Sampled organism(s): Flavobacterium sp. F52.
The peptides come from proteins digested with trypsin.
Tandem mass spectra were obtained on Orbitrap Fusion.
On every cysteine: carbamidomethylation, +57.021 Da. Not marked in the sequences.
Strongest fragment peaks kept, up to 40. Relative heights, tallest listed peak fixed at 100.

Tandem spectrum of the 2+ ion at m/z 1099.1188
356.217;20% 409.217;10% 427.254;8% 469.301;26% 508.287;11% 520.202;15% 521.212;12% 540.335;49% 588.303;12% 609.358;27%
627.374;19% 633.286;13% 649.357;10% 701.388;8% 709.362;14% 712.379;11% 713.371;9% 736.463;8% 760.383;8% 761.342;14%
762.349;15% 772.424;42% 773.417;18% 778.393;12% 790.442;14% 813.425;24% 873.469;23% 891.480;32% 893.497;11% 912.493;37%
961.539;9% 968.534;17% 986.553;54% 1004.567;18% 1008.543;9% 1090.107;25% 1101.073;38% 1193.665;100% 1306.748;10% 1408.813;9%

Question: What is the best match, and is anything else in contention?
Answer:
1) IIELASYTLPAIVTGFVAYR (0.99)

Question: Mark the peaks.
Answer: 409.217: y3 | 508.287: y4 | 712.379: y6 | 813.425: y7 | 912.493: y8 | 1193.665: y11 | 1306.748: y12 | 356.217: b3 | 469.301: b4 | 540.335: b5 | 627.374: b6 | 790.442: b7 | 891.480: b8 | 1004.567: b9 | 1008.543: y9-NH3 | 609.358: b6-H2O | 772.424: b7-H2O | 873.469: b8-H2O | 986.553: b9-H2O | 1090.107: precursor-H2O^2+ | 427.254: internal IELA

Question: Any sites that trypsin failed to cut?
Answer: Zero missed sites.